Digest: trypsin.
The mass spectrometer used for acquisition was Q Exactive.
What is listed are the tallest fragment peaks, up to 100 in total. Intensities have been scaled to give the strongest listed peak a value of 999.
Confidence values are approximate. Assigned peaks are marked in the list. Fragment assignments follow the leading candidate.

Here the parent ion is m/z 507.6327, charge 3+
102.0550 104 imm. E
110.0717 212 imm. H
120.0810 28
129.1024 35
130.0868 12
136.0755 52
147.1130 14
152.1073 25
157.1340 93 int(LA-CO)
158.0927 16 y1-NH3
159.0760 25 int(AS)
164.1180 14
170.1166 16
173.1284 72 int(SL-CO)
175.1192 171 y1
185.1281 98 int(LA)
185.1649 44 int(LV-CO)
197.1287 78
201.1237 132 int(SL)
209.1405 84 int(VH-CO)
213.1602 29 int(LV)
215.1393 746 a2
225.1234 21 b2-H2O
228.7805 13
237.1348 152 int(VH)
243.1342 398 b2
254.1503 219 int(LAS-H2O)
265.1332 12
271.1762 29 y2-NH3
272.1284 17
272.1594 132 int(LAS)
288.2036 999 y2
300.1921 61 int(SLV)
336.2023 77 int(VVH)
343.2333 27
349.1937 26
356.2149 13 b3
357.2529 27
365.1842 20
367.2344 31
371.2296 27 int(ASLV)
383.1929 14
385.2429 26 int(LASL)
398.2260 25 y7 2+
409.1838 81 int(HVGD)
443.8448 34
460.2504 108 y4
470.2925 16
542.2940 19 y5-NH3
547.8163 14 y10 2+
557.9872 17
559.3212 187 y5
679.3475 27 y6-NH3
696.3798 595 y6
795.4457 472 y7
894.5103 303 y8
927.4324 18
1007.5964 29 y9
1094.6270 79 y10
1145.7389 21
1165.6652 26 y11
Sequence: LELASLVVHVGDLR [high]
Precursor mass error: +2.7 ppm | Matched intensity: 91% | Backbone bonds with an ion: 11 of 13 | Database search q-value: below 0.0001 | Source protein: Cys/Met metabolism PLP-dependent enzyme (Modular protein) (FUT82_05550, A0A0B7GZS7) | Location: 361-374 | Neutral mass: 1519.876 Da | Order not fixed by the main ion series: L1-E2, G11-D12